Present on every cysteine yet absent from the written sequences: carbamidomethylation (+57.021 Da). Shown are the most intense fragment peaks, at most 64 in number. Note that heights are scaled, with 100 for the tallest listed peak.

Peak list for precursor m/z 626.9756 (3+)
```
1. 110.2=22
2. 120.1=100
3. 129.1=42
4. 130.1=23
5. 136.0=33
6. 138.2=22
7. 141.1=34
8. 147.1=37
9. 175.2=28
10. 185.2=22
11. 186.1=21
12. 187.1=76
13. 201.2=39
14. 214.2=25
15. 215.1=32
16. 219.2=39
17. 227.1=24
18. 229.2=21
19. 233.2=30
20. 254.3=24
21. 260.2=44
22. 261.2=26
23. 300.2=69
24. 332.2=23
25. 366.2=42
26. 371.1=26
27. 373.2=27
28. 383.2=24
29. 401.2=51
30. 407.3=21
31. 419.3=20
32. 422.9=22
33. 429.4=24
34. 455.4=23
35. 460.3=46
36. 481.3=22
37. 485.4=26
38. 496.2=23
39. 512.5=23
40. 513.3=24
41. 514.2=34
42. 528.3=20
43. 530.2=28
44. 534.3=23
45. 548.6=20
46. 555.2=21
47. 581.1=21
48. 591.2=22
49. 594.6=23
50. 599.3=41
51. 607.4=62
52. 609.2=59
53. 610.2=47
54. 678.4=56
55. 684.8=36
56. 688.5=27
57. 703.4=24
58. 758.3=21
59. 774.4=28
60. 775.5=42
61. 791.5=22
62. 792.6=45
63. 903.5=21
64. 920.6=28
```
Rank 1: ADLFAM[Oxidation]FM[Oxidation]QNAFSLLK
Certainty: 0.99
Calculated mass: 1877.9056 Da
Precursor error: -0.3 ppm
Explained intensity: 34%
Bond coverage: 11 of 15
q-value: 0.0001
Precursor neutral mass: 1877.905 Da
Annotated peaks: 120.1 -> Imm-F, 129.1 -> y(1)-H2O, 147.1 -> y(1), 187.1 -> b(2), 260.2 -> y(2), 300.2 -> b(3), 373.2 -> y(3), 460.3 -> y(4), 534.3 -> y(9)++, 607.4 -> y(5), 678.4 -> y(6), 774.4 -> y(7)-H2O, 792.6 -> y(7), 903.5 -> y(8)-NH3, 920.6 -> y(8)

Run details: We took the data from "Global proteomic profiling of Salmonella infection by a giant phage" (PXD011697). Recorded for this sample: organism: Salmonella enterica serovar Typhimurium; material: cells; medium: M9CA medium with glucose. Proteins were digested with trypsin. MS instrument: Orbitrap Fusion Lumos. Low-resolution MS/MS; allow 0.5 m/z on fragment masses.